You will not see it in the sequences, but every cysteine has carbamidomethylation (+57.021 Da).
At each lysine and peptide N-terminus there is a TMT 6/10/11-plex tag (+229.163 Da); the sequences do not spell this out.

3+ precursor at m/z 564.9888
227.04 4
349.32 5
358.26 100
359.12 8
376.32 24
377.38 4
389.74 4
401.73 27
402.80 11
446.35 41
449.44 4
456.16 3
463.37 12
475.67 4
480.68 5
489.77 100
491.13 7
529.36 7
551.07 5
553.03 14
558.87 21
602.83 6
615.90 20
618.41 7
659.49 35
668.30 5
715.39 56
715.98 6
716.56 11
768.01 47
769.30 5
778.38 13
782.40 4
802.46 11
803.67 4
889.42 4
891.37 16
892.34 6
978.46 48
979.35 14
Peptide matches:
  AAMSGMLSPELK (prob. 99%)
Precursor mass error: +5.3 ppm
Matched intensity: 75%
Bonds covered: 6 of 11
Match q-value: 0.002
Protein match: Translation initiation factor IF-2 (infB, P0A706)
Residues: 780-791
Order taken from the database: A1-M6
Fragment ions: 376.32 is y1, 618.41 is y3, 715.39 is y4, 802.46 is y5, 401.73 is y5^2+, 778.38 is b6, 389.74 is b6^2+, 891.37 is b7, 446.35 is b7^2+, 978.46 is b8, 489.77 is b8^2+, 602.83 is b10^2+, 659.49 is b11^2+, 449.44 is y6-H2O^2+, 529.36 is b9-H2O^2+, 358.26 is y1-H2O or y4^2+, 558.87 is parent-H2O^3+, 377.38 is y1 M+1, 892.34 is b7 M+1, 979.35 is b8 M+1

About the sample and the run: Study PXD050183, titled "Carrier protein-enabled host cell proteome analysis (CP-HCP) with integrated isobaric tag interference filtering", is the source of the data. Derived from Escherichia coli. Sample details: strain: DH5-alpha; material: cell lysate digest; medium: LB broth. The sample was digested using trypsin. The fragmentation method was CID, and the measurements were made on Orbitrap Fusion. Fragment masses are of low resolution, good to about 0.5 m/z.